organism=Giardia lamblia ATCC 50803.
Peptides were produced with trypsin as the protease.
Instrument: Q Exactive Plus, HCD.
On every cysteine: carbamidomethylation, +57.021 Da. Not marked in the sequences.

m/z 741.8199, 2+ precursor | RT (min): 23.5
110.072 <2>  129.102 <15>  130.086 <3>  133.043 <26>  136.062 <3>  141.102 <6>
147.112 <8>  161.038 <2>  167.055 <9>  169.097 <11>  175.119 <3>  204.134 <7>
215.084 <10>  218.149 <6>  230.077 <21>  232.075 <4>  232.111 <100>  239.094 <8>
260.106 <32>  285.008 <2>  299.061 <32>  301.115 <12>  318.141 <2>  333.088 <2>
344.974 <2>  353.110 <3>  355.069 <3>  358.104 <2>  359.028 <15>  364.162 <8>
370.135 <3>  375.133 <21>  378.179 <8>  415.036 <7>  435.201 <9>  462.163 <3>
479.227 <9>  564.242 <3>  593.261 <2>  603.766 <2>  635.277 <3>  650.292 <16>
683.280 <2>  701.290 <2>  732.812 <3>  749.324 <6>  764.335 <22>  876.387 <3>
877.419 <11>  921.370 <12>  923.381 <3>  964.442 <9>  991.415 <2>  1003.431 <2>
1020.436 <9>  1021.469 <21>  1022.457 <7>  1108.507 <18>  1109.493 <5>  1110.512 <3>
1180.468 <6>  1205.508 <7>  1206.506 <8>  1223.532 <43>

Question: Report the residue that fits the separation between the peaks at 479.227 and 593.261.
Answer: The observed gap, 114.034, agrees with the residue mass of asparagine (N), 114.043.

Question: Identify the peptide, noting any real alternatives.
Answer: CVDSGSINGNTCAK
Match confidence: almost certain
Also possible: nothing close

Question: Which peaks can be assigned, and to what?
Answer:
232.11 → a2
1223.53 → y12
260.11 → b2
133.04 → a1
764.34 → y7
1021.47 → y10
375.13 → b3
1108.51 → y11
650.29 → y6
129.10 → y1-H2O
877.42 → y8
479.23 → y4
964.44 → y9
147.11 → y1
1206.51 → y12-NH3
378.18 → y3
1205.51 → y12-H2O
218.15 → y2
232.08 → int CA
462.16 → b4
732.81 → parent-H2O²⁺
130.09 → y1-NH3
593.26 → y5
701.29 → b7-H2O

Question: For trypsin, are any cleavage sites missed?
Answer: It has none.

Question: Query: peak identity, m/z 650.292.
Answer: What appears at m/z 650.292 is y6, namely the last 6 residues (GNTCAK), charge 1+.

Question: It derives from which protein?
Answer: VSP (GL50803_00114674, A8C008, Giardia intestinalis), residues 480 to 493.